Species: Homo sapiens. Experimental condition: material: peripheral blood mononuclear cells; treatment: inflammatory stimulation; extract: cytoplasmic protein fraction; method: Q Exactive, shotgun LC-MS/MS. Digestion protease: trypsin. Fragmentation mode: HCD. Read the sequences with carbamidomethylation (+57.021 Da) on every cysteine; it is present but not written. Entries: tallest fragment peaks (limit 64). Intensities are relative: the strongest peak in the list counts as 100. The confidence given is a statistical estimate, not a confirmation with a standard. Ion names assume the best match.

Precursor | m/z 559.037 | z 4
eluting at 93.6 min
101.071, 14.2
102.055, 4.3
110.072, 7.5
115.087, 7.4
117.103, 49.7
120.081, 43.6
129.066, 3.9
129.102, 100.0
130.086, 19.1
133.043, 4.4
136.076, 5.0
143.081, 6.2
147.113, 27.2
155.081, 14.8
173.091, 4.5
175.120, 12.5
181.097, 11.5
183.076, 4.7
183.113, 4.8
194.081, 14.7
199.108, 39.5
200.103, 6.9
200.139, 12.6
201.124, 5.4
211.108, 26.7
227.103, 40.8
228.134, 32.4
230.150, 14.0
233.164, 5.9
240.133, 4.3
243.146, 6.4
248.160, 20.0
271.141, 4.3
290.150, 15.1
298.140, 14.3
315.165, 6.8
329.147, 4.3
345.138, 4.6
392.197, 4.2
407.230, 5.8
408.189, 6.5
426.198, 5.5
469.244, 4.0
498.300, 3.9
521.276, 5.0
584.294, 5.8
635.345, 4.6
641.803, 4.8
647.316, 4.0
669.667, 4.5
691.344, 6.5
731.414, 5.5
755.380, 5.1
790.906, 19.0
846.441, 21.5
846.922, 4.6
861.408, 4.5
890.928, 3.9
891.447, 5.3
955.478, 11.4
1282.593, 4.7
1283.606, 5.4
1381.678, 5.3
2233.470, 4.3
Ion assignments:
- y1 +K, 147.113
- y2 +T, 248.160
- y3 +C, 408.189
- y4 +L, 521.276
- y9 2+, 584.294
- y10 +D, 1282.593
- y10 2+, 641.803
- y11 +V, 1381.678
- y11 2+, 691.344
- y12 2+ +K, 755.380
- y13 2+ +A, 790.906
- b2 +VQ, 228.134
- y1-H2O, 129.102
- y1-NH3, 130.086
- y2-H2O, 230.150
- b2-NH3, 211.108
- a2, 200.139
- AQA internal, 271.141
- PEA internal, 298.140
- EAQ internal, 329.147
- QPEA internal, 426.198
- imm(Q), 101.071
- imm(E), 102.055
- imm(F), 120.081
- imm(C(cam)), 133.043
- y10 M+1, 1283.606
Peptide: VQPEAQAKVDVFREDLCTK, probability 0.99
Mods: only the fixed ones; Formula: C96H157N27O32S; Monoisotopic mass: 2232.1209 Da; Share of listed intensity explained: 53%; Backbone bonds with an ion: 10 of 18; From protein: Proteasome activator complex subunit 1 (PSME1, Q06323); Residues: 6-24; Protein's organism: Homo sapiens; Measured neutral mass: 2232.119 Da; Order not shown by the fragments: V1-Q2, P3-Q6, V11-D15